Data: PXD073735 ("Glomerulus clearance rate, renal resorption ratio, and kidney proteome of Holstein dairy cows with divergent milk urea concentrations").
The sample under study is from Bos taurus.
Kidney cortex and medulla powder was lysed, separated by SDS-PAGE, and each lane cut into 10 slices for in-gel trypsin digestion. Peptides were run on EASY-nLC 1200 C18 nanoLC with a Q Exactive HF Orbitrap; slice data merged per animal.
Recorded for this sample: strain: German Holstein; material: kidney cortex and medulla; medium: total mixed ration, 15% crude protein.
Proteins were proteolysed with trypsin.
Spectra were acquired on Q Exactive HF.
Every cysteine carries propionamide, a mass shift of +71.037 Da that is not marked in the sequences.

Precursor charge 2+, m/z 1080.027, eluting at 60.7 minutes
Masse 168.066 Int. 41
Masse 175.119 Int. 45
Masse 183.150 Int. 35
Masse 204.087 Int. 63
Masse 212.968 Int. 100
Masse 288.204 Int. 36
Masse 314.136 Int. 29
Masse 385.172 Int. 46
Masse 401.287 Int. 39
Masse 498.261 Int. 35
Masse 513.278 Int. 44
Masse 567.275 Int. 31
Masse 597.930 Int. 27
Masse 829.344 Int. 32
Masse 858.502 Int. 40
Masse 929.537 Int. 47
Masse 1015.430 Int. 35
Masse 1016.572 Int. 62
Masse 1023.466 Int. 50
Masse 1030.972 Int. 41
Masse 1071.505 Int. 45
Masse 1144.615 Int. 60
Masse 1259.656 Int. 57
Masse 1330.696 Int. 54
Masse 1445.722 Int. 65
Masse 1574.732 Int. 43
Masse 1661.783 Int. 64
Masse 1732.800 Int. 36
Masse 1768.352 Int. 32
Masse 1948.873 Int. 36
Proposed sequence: LPTDASEDADQSAGESAILLR (high)
Modified residues: none
Share of listed intensity explained: 71%
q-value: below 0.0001
From protein: Coiled-coil domain-containing protein 22 (CCDC22, Q1RMI8)
Residues: 108-128
Peak labels: 175.12 = y1, 183.15 = a2, 288.20 = y2, 314.14 = internal-PTD, 385.17 = internal-PTDA, 401.29 = y3, 498.26 = b5, 567.28 = b6-H2O, 829.34 = b8, 858.50 = y8, 929.54 = y9, 1015.43 = b10, 1016.57 = y10, 1023.47 = y20 2+, 1071.51 = p-NH3 2+, 1144.62 = y11, 1259.66 = y12, 1330.70 = y13, 1445.72 = y14, 1661.78 = y16, 1732.80 = y17, 1948.87 = y19